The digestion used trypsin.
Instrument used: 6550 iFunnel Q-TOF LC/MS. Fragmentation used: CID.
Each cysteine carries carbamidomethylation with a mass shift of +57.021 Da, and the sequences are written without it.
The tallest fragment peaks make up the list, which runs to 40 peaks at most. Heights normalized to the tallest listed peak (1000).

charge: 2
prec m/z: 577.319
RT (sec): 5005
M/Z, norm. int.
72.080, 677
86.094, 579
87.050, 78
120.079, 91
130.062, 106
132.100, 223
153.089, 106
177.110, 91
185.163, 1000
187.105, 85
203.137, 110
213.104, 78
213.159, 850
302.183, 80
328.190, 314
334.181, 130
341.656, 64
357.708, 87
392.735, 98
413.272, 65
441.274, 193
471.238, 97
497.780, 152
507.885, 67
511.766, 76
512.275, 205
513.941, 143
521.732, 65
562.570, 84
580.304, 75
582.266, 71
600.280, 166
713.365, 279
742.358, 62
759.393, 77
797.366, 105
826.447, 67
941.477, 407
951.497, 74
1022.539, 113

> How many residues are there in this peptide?
Number of residues: 10.

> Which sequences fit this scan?
1. VLDLIEHMAL | 0.99

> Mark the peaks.
immonium V (72.080); immonium L/I (86.094); y1 (132.100); a2 (185.163); y2 (203.137); b2 (213.159); b3 (328.190); y3 (334.181); b4 (441.274); y4 (471.238); b9 2+ (511.766); y5-H2O (582.266); y5 (600.280); y6 (713.365); y7 (826.447); y8 (941.477); b8 (951.497); b9 (1022.539)

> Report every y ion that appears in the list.
y1, y2, y3, y4, y5, y6, y7 and y8.

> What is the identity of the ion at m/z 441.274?
That's b4 at m/z 441.274, in other words the first 4 residues (VLDL), charge 1+.

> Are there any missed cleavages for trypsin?
None.